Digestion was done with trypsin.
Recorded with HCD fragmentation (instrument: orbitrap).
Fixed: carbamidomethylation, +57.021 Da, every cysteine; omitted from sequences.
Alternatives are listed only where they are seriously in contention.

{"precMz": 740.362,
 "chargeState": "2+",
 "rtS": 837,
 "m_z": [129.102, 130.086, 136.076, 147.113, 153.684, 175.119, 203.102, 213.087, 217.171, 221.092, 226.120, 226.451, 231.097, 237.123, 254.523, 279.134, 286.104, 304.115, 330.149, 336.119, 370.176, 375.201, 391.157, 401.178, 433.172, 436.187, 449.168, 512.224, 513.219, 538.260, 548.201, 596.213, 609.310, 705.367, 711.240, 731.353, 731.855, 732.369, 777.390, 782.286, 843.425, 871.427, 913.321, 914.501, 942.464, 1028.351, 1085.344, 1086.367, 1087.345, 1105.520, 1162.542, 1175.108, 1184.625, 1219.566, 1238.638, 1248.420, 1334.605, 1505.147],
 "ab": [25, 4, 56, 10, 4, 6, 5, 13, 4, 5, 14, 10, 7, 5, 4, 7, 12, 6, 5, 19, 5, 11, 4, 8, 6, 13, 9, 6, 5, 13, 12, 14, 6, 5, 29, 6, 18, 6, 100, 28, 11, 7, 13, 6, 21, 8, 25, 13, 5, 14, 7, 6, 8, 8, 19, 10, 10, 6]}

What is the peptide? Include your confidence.
REDVNSGLAYGGNK (99%)

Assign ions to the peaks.
129.102 (y1-H2O), 130.086 (y1-NH3), 136.076 (Y immonium), 147.113 (y1), 375.201 (y4), 401.178 (b3), 538.260 (y5), 609.310 (y6), 705.367 (y7-NH3), 731.353 (precursor-H2O²⁺), 731.855 (precursor-NH3²⁺), 871.427 (b8), 942.464 (b9), 1105.520 (b10), 1162.542 (b11), 1219.566 (b12)